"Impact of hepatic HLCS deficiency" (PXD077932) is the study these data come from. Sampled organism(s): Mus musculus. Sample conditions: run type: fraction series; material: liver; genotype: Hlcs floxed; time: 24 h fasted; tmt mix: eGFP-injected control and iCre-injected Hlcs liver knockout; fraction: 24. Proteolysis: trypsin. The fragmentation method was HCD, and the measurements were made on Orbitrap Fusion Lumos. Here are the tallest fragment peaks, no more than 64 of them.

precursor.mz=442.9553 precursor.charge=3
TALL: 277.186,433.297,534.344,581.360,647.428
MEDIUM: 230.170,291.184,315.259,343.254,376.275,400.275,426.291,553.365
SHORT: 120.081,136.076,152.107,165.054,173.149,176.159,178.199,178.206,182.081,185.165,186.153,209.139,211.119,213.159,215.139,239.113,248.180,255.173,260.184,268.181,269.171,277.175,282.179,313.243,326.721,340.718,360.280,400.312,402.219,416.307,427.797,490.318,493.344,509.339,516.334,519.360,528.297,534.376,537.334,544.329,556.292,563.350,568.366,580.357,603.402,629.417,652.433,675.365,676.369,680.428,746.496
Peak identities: y1 +K[+229.1629] 376.275, y2 +G 433.297, y3 +T 534.344, y4 +L 647.428, y5 +V 746.496, b1 +[+229.1629]-L 343.254, b3 +TH 581.360, b3++ 291.184, b4 +V 680.428, b4++ 340.718, y3-H2O 516.334, y4-H2O 629.417, b2-H2O 426.291, b3-H2O 563.350, b3-H2O++ 282.179, a1 315.259, a2 416.307, a3 553.365, a4 652.433, int. VL-CO 185.165, int. TH-CO 211.119, int. VL 213.159, int. LT 215.139, int. TH 239.113, tag ion 230.170
Peptide: [+229.1629]-LTHVLTGK[+229.1629]
Conf.: 99%
Modified residues: a TMT 6/10/11-plex tag on the N-terminus and a TMT 6/10/11-plex tag on K8
Molecular formula: C55[13C]8H109N13[15N]2O15
Error: +0.3 ppm
Share of listed intensity explained: 71%
Cleavages seen: 6 of 7
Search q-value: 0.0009
Protein match: Stromal cell-derived factor 2-like protein 1 (Sdf2l1, Q9ESP1)
Protein's organism: Mus musculus
Order not shown by the fragments: T2-H3